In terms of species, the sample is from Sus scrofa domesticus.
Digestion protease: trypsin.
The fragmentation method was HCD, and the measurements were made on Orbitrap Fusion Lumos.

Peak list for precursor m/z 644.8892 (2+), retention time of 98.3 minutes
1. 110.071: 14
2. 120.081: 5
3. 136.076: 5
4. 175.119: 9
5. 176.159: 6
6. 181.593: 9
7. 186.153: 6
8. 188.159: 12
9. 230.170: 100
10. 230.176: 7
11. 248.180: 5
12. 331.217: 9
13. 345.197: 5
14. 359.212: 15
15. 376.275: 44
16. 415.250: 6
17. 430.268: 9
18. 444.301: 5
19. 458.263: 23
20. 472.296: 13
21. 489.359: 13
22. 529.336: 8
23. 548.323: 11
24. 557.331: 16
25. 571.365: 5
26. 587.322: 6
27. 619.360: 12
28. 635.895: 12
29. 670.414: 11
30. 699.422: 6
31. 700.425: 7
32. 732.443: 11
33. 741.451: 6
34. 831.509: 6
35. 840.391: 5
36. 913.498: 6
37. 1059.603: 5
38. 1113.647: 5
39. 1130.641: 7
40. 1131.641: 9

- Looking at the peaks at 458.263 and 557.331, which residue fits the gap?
  Here the gap is 99.068, a match for valine (V) with its residue mass of 99.068.

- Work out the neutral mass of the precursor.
  The m/z less the proton mass (1.00728), all multiplied by 2, is 1287.764 Da.

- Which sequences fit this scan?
  (tmt)-PMVLAGDK(tmt)
P(correct): 0.99

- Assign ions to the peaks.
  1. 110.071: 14 none
2. 120.081: 5 none
3. 136.076: 5 none
4. 175.119: 9 none
5. 176.159: 6 none
6. 181.593: 9 none
7. 186.153: 6 none
8. 188.159: 12 none
9. 230.170: 100 tag ion
10. 230.176: 7 none
11. 248.180: 5 none
12. 331.217: 9 none
13. 345.197: 5 none
14. 359.212: 15 none
15. 376.275: 44 y1
16. 415.250: 6 none
17. 430.268: 9 a2
18. 444.301: 5 none
19. 458.263: 23 b2
20. 472.296: 13 none
21. 489.359: 13 none
22. 529.336: 8 a3
23. 548.323: 11 y3
24. 557.331: 16 b3
25. 571.365: 5 none
26. 587.322: 6 none
27. 619.360: 12 y4
28. 635.895: 12 none
29. 670.414: 11 b4
30. 699.422: 6 none
31. 700.425: 7 none
32. 732.443: 11 y5
33. 741.451: 6 b5
34. 831.509: 6 y6
35. 840.391: 5 none
36. 913.498: 6 b7
37. 1059.603: 5 none
38. 1113.647: 5 none
39. 1130.641: 7 none
40. 1131.641: 9 none